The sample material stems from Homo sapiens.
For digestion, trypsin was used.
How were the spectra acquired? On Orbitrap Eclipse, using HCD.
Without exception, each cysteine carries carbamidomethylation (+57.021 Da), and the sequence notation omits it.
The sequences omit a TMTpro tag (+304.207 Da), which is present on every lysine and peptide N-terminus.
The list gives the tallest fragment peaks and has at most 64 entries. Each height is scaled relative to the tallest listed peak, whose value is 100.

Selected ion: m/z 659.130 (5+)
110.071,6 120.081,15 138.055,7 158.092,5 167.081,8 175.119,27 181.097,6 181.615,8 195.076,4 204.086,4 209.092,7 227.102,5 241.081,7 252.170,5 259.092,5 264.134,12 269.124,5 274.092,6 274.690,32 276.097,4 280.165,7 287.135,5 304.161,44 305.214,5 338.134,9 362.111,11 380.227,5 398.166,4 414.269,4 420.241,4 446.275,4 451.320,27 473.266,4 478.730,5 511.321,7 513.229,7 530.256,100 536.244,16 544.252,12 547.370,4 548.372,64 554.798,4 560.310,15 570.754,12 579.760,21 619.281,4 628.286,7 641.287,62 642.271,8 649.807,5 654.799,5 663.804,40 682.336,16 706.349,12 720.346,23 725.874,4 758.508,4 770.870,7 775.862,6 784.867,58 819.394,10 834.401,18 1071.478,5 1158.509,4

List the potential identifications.
1. DFDHHDSPALEVFTEQPPS[Phospho]PLPK - 99%

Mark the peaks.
{"451.320": "y1", "548.372": "y2", "274.690": "y2(2+)", "758.508": "y4", "560.310": "y7(2+)", "420.241": "b1", "682.336": "b3", "819.394": "b4", "478.730": "b5(2+)", "1071.478": "b6", "536.244": "b6(2+)", "1158.509": "b7", "579.760": "b7(2+)", "628.286": "b8(2+)", "663.804": "b9(2+)", "720.346": "b10(2+)", "784.867": "b11(2+)", "834.401": "b12(2+)", "414.269": "y5-H3PO4(2+)", "511.321": "y7-H3PO4(2+)", "570.754": "b7-H2O(2+)", "619.281": "b8-H2O(2+)", "654.799": "b9-H2O(2+)", "775.862": "b11-H2O(2+)", "362.111": "int. PPS[Phospho]", "110.071": "imm(H)", "120.081": "imm(F)", "305.214": "tag ion"}

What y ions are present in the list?
y1, y2, y4 and y7.

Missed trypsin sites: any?
The peptide contains none.

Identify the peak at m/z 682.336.
At m/z 682.336: b3, corresponding to the first 3 residues (DFD), charge 1+.